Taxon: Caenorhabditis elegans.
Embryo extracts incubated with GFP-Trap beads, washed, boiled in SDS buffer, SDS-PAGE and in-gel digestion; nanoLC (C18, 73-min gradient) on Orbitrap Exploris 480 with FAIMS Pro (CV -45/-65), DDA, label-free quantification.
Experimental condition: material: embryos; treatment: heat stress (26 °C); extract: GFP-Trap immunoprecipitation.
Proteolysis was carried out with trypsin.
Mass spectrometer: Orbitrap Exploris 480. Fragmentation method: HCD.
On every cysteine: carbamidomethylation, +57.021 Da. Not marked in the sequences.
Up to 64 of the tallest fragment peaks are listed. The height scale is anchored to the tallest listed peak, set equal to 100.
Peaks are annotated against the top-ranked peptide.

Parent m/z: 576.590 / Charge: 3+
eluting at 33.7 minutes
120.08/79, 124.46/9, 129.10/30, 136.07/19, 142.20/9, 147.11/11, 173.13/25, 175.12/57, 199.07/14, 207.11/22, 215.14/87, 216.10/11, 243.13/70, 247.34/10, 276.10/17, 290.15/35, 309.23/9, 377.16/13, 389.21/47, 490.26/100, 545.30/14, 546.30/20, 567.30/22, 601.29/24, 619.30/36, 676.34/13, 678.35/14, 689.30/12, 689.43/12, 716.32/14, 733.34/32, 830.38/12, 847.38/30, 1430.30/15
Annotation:
120.08  imm(F)
175.12  y(1)
215.14  a(2)
243.13  b(2)
276.10  internal-MGS
290.15  y(2)
389.21  y(3)
490.26  y(4)
601.29  y(5)-H2O
619.30  y(5)
716.32  y(6)-NH3
733.34  y(6)
847.38  y(7)
Matches:
1. LEMGSFSENNETVDR - 0.99
Modified residues: none
Formula: C70H110N20O29S
Share of listed intensity explained: 66%
Protein: RING-type domain-containing protein (CELE_R74.8, O45722)
Residues: 140-154
Neutral mass: 1726.748 Da